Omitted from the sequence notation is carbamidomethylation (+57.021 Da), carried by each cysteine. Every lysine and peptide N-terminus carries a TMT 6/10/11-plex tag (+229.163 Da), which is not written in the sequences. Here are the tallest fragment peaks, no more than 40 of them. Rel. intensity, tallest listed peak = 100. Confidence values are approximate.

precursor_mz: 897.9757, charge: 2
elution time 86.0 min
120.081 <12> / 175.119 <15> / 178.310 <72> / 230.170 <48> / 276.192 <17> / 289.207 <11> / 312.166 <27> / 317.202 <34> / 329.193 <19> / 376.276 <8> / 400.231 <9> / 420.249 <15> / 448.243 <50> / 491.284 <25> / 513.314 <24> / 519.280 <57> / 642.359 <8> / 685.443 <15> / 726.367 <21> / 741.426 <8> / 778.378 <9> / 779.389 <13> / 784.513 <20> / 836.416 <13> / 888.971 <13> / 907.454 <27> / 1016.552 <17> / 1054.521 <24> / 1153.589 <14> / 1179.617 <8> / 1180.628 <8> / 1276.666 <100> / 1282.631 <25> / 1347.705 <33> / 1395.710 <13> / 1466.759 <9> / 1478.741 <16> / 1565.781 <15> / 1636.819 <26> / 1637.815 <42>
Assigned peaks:
Imm-F	120.081
y1	175.119
cleaved tag	230.170
a1	289.207
y3-17	312.166
b1	317.202
y3	329.193
y4	400.231
a2	420.249
b2	448.243
a3	491.284
y5	513.314
b3	519.280
y6	642.359
y7	741.426
b5	779.389
b6	836.416
parent-18^2+	888.971
b7	907.454
y10	1016.552
b8	1054.521
b9	1153.589
y11	1179.617
y11 M+1	1180.628
y12	1276.666
b10	1282.631
y13	1347.705
b11	1395.710
b12	1466.759
y14	1478.741
Potential peptides: {"SMAPYGAFVEIAPGR": "high, 99%"}
Formula: C79[13C]4H128N19[15N]O22S
Share of listed intensity explained: 74%
Bonds covered: 13 of 14
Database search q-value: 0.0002
Neutral mass: 1793.937 Da
Order not fixed by the main ion series: P13-G14

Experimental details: The sample originates from Arabidopsis thaliana. Experimental condition: strain: Col-4; material: seedlings; genotype: wild type; medium: half-strength Murashige and Skoog, 1% sucrose, agar; fraction: 5. The protease used was trypsin. Instrument and fragmentation method: Orbitrap Fusion Lumos, HCD.